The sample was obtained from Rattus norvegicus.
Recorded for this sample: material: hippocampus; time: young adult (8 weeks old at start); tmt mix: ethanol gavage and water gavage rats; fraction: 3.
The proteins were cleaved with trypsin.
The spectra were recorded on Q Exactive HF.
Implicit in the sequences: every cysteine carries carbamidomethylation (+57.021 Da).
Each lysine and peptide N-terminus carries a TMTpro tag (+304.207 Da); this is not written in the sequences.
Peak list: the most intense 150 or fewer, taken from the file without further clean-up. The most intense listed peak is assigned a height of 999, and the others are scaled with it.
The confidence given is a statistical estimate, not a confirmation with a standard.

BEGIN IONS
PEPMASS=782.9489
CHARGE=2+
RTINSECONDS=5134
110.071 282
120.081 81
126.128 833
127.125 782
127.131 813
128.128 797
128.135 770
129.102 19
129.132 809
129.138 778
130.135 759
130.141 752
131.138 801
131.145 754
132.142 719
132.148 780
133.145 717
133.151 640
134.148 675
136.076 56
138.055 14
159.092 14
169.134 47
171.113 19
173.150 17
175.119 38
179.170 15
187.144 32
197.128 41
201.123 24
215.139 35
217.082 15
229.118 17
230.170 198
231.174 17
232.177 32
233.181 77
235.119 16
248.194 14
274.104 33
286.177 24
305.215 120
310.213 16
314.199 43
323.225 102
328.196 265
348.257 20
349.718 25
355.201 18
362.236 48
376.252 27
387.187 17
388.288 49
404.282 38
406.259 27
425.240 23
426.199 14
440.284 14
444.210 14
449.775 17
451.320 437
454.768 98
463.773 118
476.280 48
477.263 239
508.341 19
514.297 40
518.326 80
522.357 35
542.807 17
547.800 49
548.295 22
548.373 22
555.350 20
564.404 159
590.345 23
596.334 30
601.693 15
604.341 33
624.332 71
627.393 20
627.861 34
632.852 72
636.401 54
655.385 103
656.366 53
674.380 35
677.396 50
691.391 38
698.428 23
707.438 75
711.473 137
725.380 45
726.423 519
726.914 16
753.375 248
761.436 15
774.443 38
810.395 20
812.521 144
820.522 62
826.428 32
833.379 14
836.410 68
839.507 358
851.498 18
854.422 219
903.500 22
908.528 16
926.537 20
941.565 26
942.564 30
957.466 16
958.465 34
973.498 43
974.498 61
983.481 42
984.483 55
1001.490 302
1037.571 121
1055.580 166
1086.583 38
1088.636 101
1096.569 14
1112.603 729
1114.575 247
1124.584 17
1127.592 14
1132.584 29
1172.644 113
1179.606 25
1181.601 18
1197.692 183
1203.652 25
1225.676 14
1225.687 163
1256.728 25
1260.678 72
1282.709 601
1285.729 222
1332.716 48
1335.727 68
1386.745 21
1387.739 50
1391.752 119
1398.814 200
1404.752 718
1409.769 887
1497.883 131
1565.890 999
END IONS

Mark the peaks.
reporter 126.128; reporter 127.131; reporter 129.132; reporter 131.138; reporter 128.128; reporter 127.125; reporter 132.148; reporter 129.138; reporter 128.135; reporter 130.135; reporter 131.145; reporter 130.141; reporter 132.142; reporter 133.145; reporter 134.148; reporter 133.151; y1 451.320; b6 1001.490; b4 753.375; b7 1114.575; b2 477.263; b5 854.422; y2 564.404; y4 812.521; y3 711.473; tag ion 305.215; y6 1088.636; Imm-F 120.081; b3 624.332; b5-H2O 836.410; b1 362.236; a4 725.380; a6 973.498; b6-H2O 983.481; a7 1086.583; a5 826.428; y5 isotope 942.564; a3 596.334; y5 941.565; y7 1203.652; b7-H2O 1096.569

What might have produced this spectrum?
GDFETFIK
Assignment confidence: near certain